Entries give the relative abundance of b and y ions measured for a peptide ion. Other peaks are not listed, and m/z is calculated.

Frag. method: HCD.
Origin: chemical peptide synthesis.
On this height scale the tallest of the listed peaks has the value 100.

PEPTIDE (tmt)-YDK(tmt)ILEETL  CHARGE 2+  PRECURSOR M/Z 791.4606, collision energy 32
m/z: 132.102 Int.: 3 = y1
m/z: 233.150 Int.: 9 = y2
m/z: 393.234 Int.: 7 = b1
m/z: 489.805 Int.: 25 = b4²⁺
m/z: 508.260 Int.: 32 = b2
m/z: 546.347 Int.: 42 = b5²⁺
m/z: 610.868 Int.: 70 = b6²⁺
m/z: 675.389 Int.: 100 = b7²⁺
m/z: 717.403 Int.: 6 = y6
m/z: 725.913 Int.: 67 = b8²⁺
m/z: 865.518 Int.: 2 = b3
m/z: 978.602 Int.: 3 = b4
m/z: 1074.661 Int.: 13 = y7
m/z: 1091.687 Int.: 3 = b5
m/z: 1189.688 Int.: 4 = y8
m/z: 1220.729 Int.: 3 = b6
m/z: 1349.772 Int.: 2 = b7

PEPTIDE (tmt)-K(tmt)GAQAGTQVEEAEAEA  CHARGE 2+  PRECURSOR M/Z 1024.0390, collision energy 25
m/z: 219.098 Int.: 1 = y2
m/z: 290.135 Int.: 1 = y3
m/z: 419.177 Int.: 2 = y4
m/z: 490.214 Int.: 2 = y5
m/z: 587.428 Int.: 4 = b1
m/z: 600.859 Int.: 8 = b8²⁺
m/z: 619.257 Int.: 1 = y6
m/z: 650.393 Int.: 13 = b9²⁺
m/z: 714.914 Int.: 20 = b10²⁺
m/z: 748.300 Int.: 2 = y7
m/z: 779.435 Int.: 41 = b11²⁺
m/z: 814.954 Int.: 46 = b12²⁺
m/z: 843.545 Int.: 4 = b4
m/z: 879.475 Int.: 100 = b13²⁺
m/z: 914.582 Int.: 3 = b5
m/z: 914.994 Int.: 77 = b14²⁺
m/z: 979.515 Int.: 94 = b15²⁺
m/z: 1072.651 Int.: 2 = b7
m/z: 1200.710 Int.: 3 = b8
m/z: 1299.779 Int.: 4 = b9
m/z: 1428.821 Int.: 2 = b10
m/z: 1557.864 Int.: 1 = b11

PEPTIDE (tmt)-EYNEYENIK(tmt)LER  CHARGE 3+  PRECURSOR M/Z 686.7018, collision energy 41
m/z: 175.119 Int.: 100 = y1
m/z: 304.162 Int.: 10 = y2
m/z: 359.213 Int.: 66 = b1
m/z: 387.755 Int.: 4 = y4²⁺
m/z: 417.246 Int.: 10 = y3
m/z: 444.297 Int.: 4 = y5²⁺
m/z: 501.319 Int.: 17 = y6²⁺
m/z: 522.276 Int.: 29 = b2
m/z: 565.840 Int.: 3 = y7²⁺
m/z: 636.319 Int.: 48 = b3
m/z: 647.372 Int.: 11 = y8²⁺
m/z: 711.893 Int.: 3 = y9²⁺
m/z: 765.362 Int.: 73 = b4
m/z: 768.915 Int.: 5 = y10²⁺
m/z: 774.503 Int.: 9 = y4
m/z: 821.430 Int.: 12 = b9²⁺
m/z: 850.446 Int.: 16 = y11²⁺
m/z: 877.972 Int.: 3 = b10²⁺
m/z: 887.588 Int.: 3 = y5
m/z: 928.425 Int.: 21 = b5
m/z: 1001.630 Int.: 11 = y6
m/z: 1057.468 Int.: 20 = b6
m/z: 1130.673 Int.: 9 = y7
m/z: 1171.510 Int.: 19 = b7
m/z: 1284.595 Int.: 9 = b8
m/z: 1293.736 Int.: 13 = y8
m/z: 1536.822 Int.: 7 = y10

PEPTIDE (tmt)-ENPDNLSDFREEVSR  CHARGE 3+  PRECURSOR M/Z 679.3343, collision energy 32
m/z: 175.119 Int.: 10 = y1
m/z: 262.151 Int.: 1 = y2
m/z: 359.213 Int.: 6 = b1
m/z: 361.219 Int.: 6 = y3
m/z: 388.206 Int.: 1 = y6²⁺
m/z: 461.741 Int.: 100 = y7²⁺
m/z: 473.256 Int.: 13 = b2
m/z: 490.262 Int.: 3 = y4
m/z: 519.254 Int.: 2 = y8²⁺
m/z: 562.770 Int.: 1 = y9²⁺
m/z: 619.305 Int.: 6 = y5
m/z: 676.334 Int.: 33 = y11²⁺
m/z: 685.335 Int.: 21 = b4
m/z: 709.349 Int.: 2 = b10²⁺
m/z: 773.870 Int.: 3 = b11²⁺
m/z: 782.374 Int.: 8 = y13²⁺
m/z: 799.378 Int.: 11 = b5
m/z: 838.392 Int.: 9 = b12²⁺
m/z: 839.395 Int.: 9 = y14²⁺
m/z: 887.926 Int.: 5 = b13²⁺
m/z: 912.462 Int.: 2 = b6
m/z: 931.442 Int.: 8 = b14²⁺
m/z: 999.494 Int.: 1 = b7
m/z: 1114.521 Int.: 27 = b8

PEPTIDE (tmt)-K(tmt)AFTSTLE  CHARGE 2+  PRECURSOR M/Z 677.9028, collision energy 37
m/z: 148.060 Int.: 16 = y1
m/z: 261.145 Int.: 20 = y2
m/z: 362.192 Int.: 1 = y3
m/z: 453.794 Int.: 63 = b4²⁺
m/z: 497.310 Int.: 100 = b5²⁺
m/z: 547.834 Int.: 80 = b6²⁺
m/z: 587.428 Int.: 16 = b1
m/z: 604.376 Int.: 13 = b7²⁺
m/z: 658.465 Int.: 9 = b2
m/z: 805.534 Int.: 7 = b3
m/z: 906.581 Int.: 5 = b4
m/z: 993.613 Int.: 6 = b5
m/z: 1094.661 Int.: 4 = b6

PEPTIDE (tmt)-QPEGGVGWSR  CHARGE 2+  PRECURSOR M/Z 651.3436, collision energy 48
m/z: 175.119 Int.: 75 = y1
m/z: 262.151 Int.: 16 = y2
m/z: 358.229 Int.: 100 = b1
m/z: 448.230 Int.: 5 = y3
m/z: 455.282 Int.: 3 = b2
m/z: 505.252 Int.: 10 = y4
m/z: 584.324 Int.: 6 = b3
m/z: 604.320 Int.: 3 = y5
m/z: 641.346 Int.: 6 = b4
m/z: 661.342 Int.: 3 = y6
m/z: 698.367 Int.: 22 = b5
m/z: 718.363 Int.: 22 = y7
m/z: 797.435 Int.: 4 = b6
m/z: 847.406 Int.: 4 = y8
m/z: 854.457 Int.: 5 = b7
m/z: 944.458 Int.: 16 = y9

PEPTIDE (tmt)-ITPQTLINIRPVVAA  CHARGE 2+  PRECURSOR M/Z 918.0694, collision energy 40
m/z: 343.254 Int.: 100 = b1
m/z: 444.302 Int.: 56 = b2
m/z: 456.282 Int.: 11 = y5
m/z: 612.383 Int.: 11 = y6
m/z: 669.413 Int.: 11 = b4
m/z: 690.432 Int.: 4 = b10²⁺
m/z: 725.467 Int.: 6 = y7
m/z: 770.461 Int.: 24 = b5
m/z: 839.510 Int.: 15 = y8
m/z: 883.545 Int.: 20 = b6
m/z: 952.594 Int.: 8 = y9
m/z: 996.629 Int.: 8 = b7
m/z: 1065.678 Int.: 10 = y10
m/z: 1110.672 Int.: 5 = b8
m/z: 1166.726 Int.: 10 = y11
m/z: 1294.784 Int.: 6 = y12
m/z: 1391.837 Int.: 37 = y13
m/z: 1492.885 Int.: 12 = y14

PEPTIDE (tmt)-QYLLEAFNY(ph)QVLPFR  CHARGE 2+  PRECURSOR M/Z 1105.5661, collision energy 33
m/z: 175.119 Int.: 27 = y1
m/z: 322.187 Int.: 6 = y2
m/z: 358.229 Int.: 87 = b1
m/z: 419.240 Int.: 100 = y3
m/z: 521.292 Int.: 68 = b2
m/z: 532.324 Int.: 29 = y4
m/z: 631.393 Int.: 12 = y5
m/z: 634.376 Int.: 78 = b3
m/z: 747.460 Int.: 55 = b4
m/z: 876.503 Int.: 68 = b5
m/z: 947.540 Int.: 35 = b6
m/z: 1002.481 Int.: 8 = y7
m/z: 1094.608 Int.: 18 = b7
m/z: 1116.524 Int.: 12 = y8
m/z: 1208.651 Int.: 8 = b8
m/z: 1263.592 Int.: 19 = y9
m/z: 1334.629 Int.: 43 = y10
m/z: 1463.672 Int.: 19 = y11
m/z: 1576.756 Int.: 32 = y12
m/z: 1579.740 Int.: 8 = b10
m/z: 1678.808 Int.: 12 = b11
m/z: 1689.840 Int.: 17 = y13
m/z: 1852.903 Int.: 21 = y14